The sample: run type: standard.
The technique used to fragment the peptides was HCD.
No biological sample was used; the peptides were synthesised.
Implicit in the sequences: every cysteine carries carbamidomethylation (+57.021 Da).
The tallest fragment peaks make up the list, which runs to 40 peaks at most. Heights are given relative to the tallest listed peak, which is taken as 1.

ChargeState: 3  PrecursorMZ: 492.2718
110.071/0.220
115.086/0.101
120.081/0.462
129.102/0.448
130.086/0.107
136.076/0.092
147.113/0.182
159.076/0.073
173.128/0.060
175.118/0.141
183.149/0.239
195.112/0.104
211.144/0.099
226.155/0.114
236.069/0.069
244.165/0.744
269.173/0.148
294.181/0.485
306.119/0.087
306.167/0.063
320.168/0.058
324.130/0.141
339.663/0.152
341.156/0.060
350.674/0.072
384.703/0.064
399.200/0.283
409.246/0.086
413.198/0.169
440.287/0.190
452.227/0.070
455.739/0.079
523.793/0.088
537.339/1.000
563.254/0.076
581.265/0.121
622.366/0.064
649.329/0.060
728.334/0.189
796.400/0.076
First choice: GEHKEFPLPPVPK
Estimated confidence: very strong, 99%
Explained intensity: 77%
Cleavages seen: 9 of 12
Stretches of unproven order: G1-H3, P10-V11
Ion assignments: Imm-H 110.07; Imm-F 120.08; y1-H2O 129.10; y1-NH3 130.09; y1 147.11; a2 159.08; int. PL-CO 183.15; int. PP 195.11; int. PL 211.14; y2-H2O 226.16; y2 244.17; y5++ 269.17; int. PPV 294.18; b3-H2O 306.12; b3 324.13; b7++ 413.20; y4 440.29; b4 452.23; y5 537.34; b5-H2O 563.25; b5 581.27; b6 728.33